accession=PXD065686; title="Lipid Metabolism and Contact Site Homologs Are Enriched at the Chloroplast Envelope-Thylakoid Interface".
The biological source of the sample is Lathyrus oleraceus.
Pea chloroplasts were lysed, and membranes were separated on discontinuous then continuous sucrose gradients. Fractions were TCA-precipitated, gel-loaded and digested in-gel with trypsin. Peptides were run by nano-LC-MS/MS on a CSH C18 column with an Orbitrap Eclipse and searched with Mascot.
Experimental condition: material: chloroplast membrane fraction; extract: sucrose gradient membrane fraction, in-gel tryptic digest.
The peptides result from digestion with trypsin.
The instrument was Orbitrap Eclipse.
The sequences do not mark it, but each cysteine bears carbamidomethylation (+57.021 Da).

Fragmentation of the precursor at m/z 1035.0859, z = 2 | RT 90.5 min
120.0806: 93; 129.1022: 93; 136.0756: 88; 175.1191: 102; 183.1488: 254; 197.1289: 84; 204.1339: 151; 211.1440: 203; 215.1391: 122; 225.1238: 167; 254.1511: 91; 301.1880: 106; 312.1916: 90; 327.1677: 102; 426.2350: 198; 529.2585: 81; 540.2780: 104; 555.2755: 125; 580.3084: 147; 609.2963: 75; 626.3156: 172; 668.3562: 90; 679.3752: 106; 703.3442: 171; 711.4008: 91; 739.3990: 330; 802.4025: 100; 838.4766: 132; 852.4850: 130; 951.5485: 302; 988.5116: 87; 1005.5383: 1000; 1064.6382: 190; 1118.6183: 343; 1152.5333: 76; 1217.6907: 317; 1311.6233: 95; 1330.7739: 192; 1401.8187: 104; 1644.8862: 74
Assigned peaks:
y9+: 1005.54
y10+: 1118.62
b7+: 739.40
y11+: 1217.69
b9+: 951.55
a2+: 183.15
b2+: 211.14
internal-PLTN: 426.24
y12+: 1330.77
b10+: 1064.64
internal-PLTNEA: 626.32
internal-PTQVNY: 703.34
y2+: 204.13
y5+: 580.31
b8+: 852.49
internal-PLTNE: 555.28
internal-LT: 215.14
y6+: 679.38
internal-PTQVN: 540.28
y13+: 1401.82
internal-PTQ: 327.17
y1-H2O+: 129.10
a7+: 711.40
b6+: 668.36
internal-PLT: 312.19
Imm-Y: 136.08
y9-NH3+: 988.51
internal-LT-H2O: 197.13
y15+: 1644.89
Proposed peptide: LPLTNEAIVIPTQVNYVGK
Conf.: 0.99
Modified residues: none
Precursor mass error: +0.2 ppm
Explained intensity: 83%
Bond coverage: 10 of 18
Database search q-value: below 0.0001
Measured neutral mass: 2068.157 Da
Residues whose order the peaks leave open: L1-P2, L3-T4, N5-E6, P11-Q13, N15-V17, G18-K19